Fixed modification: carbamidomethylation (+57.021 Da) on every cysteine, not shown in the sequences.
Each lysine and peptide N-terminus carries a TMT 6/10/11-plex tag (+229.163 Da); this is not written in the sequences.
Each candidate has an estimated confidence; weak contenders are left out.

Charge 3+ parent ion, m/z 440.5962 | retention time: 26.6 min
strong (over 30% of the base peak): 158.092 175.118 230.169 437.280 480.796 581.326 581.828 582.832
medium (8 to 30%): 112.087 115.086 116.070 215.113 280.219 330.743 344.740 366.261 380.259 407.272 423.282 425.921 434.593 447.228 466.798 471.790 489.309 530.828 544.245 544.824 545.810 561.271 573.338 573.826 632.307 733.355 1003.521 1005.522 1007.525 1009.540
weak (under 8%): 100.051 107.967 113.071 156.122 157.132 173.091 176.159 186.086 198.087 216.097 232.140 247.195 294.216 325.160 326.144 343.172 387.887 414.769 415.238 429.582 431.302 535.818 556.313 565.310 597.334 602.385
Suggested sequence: KTANSQGR
Confidence: 99%
Modified residues: only the fixed ones
Formula: C49[13C]8H100N16[15N]2O17
Precursor mass error: -4.2 ppm
Intensity explained: 39%
Bond coverage: 7 of 7
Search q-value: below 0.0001
Observed mass: 1318.767 Da
Residues whose order the peaks leave open: none
Labelled peaks: Imm-R-NH3 at 112.087; y1-NH3 at 158.092; y1 at 175.118; y2-NH3 at 215.113; whole tag at 230.169; y2 at 232.140; b1++ at 294.216; y3-NH3 at 343.172; b2++ at 344.740; b3++ at 380.259; parent-H2O+++ at 434.593; b4++ at 437.280; y4 at 447.228; b5-H2O++ at 471.790; b5++ at 480.796; b6-H2O++ at 535.818; y5-NH3 at 544.245; b6++ at 544.824; y5 at 561.271; b7++ at 573.338; y6 at 632.307; y7 at 733.355

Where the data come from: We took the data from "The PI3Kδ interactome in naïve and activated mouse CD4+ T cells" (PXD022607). The specimen is from Mus musculus. Recorded for this sample: material: CD4+ T cell blasts; extract: streptavidin affinity purification; mixed: p110δ-AviTag vs control pull-down, unstimulated vs TCR-stimulated. Protease for the digest: trypsin. Mass spectrometer: Q Exactive Plus. Fragmentation method: HCD.